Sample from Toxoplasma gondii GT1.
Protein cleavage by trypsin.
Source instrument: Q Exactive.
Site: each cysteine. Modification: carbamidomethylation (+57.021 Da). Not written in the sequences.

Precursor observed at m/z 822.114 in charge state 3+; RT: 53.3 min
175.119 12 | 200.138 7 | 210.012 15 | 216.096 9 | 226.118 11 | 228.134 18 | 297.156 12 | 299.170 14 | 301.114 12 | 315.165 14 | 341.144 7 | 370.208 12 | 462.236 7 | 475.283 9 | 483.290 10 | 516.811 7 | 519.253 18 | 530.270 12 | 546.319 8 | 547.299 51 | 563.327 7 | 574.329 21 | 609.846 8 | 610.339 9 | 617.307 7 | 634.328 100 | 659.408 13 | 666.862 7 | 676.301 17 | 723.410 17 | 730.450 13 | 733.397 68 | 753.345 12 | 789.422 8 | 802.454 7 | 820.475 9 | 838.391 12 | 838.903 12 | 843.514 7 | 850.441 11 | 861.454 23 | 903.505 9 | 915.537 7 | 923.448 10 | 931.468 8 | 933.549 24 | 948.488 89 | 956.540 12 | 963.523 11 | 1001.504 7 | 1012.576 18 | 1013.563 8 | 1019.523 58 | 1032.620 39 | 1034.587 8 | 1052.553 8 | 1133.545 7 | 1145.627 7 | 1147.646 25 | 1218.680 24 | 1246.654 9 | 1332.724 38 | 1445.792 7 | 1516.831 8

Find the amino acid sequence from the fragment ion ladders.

The precursor m/z of 822.114 at charge 3+ translates to a neutral mass of 2463.320 Da.

y series, read from the C-terminus, beginning at water plus a proton (19.018):
y1 175.119: +156.101 = R
y 547.299: +372.180 = a gap (residues unknown)
y 634.328: +87.029 = S
y 733.397: +99.069 = V
y 861.454: +128.057 = Q
y 948.488: +87.034 = S
y 1019.523: +71.035 = A
y 1246.654: +227.131 = a gap that may be A + R, or L/I + N, or Q + V (this step gives no order)
Delta (MH+ - last y): 1217.67 = a gap (residues unknown)

b ions: N-terminus first, starting mass one proton (1.007):
b 228.134: +227.127 = a gap that may be A + R, or L/I + N, or Q + V (this step gives no order)
b 299.170: +71.036 = A
b 370.208: +71.038 = A
b 483.290: +113.082 = L/I
b 820.475: +337.185 = a gap (residues unknown)
b 933.549: +113.074 = L/I
b 1032.620: +99.071 = V
b 1147.646: +115.026 = D
b 1218.680: +71.034 = A
b 1332.724: +114.044 = N
b 1445.792: +113.068 = L/I
b 1516.831: +71.039 = A

Reading, N- to C-terminus: {227.127}AAL{337.185}LVDANLASQVS{372.180}R (unresolved stretches are given as masses). L is written for L/I.

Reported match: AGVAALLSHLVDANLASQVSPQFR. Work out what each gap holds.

227.127 = AGV (calculated 227.127)
337.185 = LSH (calculated 337.175)
372.180 = PQF (calculated 372.180)
Its calculated mass is 2463.323 Da, and the precursor gives 2463.320.

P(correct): 99%
Peak identities: 175.119 [y(1)]; 547.299 [y(4)]; 634.328 [y(5)]; 733.397 [y(6)]; 861.454 [y(7)]; 948.488 [y(8)]; 1019.523 [y(9)]; 1246.654 [y(11)]; 228.134 [b(3)]; 299.170 [b(4)]; 370.208 [b(5)]; 483.290 [b(6)]; 820.475 [b(9)]; 933.549 [b(10)]; 1032.620 [b(11)]; 516.811 [b(11)++]; 1147.646 [b(12)]; 574.329 [b(12)++]; 1218.680 [b(13)]; 609.846 [b(13)++]; 1332.724 [b(14)]; 666.862 [b(14)++]; 1445.792 [b(15)]; 723.410 [b(15)++]; 1516.831 [b(16)]; 802.454 [b(17)++]; 1145.627 [b(23)++]; 530.270 [y(4)-NH3]; 617.307 [y(5)-NH3]; 931.468 [y(8)-NH3]; 1001.504 [y(9)-H2O]; 915.537 [b(10)-H2O]; 200.138 [a(3)]; 216.096 [int. SQ]; 226.118 [int. PQ]; 297.156 [int. SQV-H2O]; 301.114 [int. DAN]; 315.165 [int. SQV]